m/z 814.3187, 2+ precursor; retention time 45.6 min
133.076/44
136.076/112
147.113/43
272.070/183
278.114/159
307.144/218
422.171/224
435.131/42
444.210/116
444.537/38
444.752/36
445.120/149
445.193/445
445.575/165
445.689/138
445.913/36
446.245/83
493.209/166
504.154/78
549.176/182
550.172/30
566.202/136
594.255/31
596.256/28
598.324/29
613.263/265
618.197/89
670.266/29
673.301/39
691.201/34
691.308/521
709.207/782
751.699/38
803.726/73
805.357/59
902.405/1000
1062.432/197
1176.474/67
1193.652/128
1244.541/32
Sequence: QC(cam)YNC(cam)PNPTADC(cam)K [0.99]
Mods: carbamidomethylation on C2, carbamidomethylation on C5 and carbamidomethylation on C12; Formula: C64H98N20O24S3; Intensity explained: 66%; Backbone bonds with an ion: 10 of 12; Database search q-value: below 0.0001; Organism: Homo sapiens; Order not fixed by the main ion series: Q1-Y3
Fragment annotation: [(902.405, "y8"), (709.207, "b5-NH3"), (691.308, "y6"), (422.171, "y3"), (307.144, "y2"), (1062.432, "y9"), (272.070, "b2-NH3"), (549.176, "b4-NH3"), (493.209, "y4"), (278.114, "int YN"), (566.202, "b4"), (136.076, "immonium Y"), (1176.474, "y10"), (805.357, "y7"), (147.113, "y1"), (435.131, "b3-NH3"), (673.301, "y6-H2O"), (594.255, "y5")]

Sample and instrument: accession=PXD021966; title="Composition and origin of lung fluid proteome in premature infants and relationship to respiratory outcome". Species: Homo sapiens. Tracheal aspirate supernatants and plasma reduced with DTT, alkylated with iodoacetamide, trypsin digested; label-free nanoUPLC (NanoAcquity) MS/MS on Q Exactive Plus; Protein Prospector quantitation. Sample details: material: tracheal aspirate; clinical group: intubated premature infant with lung injury. Protein digestion was performed with trypsin. Fragmented by HCD.